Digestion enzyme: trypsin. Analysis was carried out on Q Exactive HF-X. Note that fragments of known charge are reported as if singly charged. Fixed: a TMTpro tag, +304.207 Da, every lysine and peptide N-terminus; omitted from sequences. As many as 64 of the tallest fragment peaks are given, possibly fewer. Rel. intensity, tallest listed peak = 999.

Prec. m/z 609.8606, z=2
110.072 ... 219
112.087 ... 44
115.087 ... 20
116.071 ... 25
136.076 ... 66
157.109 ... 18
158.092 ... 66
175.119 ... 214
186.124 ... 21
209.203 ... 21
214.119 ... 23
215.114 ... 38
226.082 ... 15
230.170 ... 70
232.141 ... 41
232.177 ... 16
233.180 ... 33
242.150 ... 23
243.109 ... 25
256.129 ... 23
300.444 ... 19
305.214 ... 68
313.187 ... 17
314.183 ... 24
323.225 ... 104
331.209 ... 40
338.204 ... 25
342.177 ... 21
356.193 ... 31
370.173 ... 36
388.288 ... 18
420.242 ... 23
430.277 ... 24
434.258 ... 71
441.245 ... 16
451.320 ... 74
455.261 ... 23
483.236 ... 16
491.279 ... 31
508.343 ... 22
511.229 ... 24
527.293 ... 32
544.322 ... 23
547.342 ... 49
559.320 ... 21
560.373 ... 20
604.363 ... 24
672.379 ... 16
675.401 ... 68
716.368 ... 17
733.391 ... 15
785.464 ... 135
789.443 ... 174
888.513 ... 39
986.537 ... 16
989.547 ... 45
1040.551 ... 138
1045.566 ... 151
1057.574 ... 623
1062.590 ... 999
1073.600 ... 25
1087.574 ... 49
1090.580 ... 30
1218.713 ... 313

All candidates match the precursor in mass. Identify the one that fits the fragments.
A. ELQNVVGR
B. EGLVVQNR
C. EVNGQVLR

A, namely ELQNVVGR. A count of matched b and y ions gives 12 for A, 5 for B and 3 for C.

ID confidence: 99%
Fragment annotation: 112.087 [immonium R-17], 157.109 [y1-18], 158.092 [y1-17], 175.119 [y1], 215.114 [y2-17], 232.141 [y2], 305.214 [whole tag], 313.187 [internal-NVV], 314.183 [y3-17], 331.209 [y3], 342.177 [internal-QNV], 356.193 [internal-LQN], 430.277 [y4], 434.258 [b1], 441.245 [internal-QNVV], 455.261 [internal-LQNV], 527.293 [y5-17], 544.322 [y5], 547.342 [b2], 672.379 [y6], 675.401 [b3], 785.464 [y7], 789.443 [b4], 888.513 [b5], 1218.713 [precursor]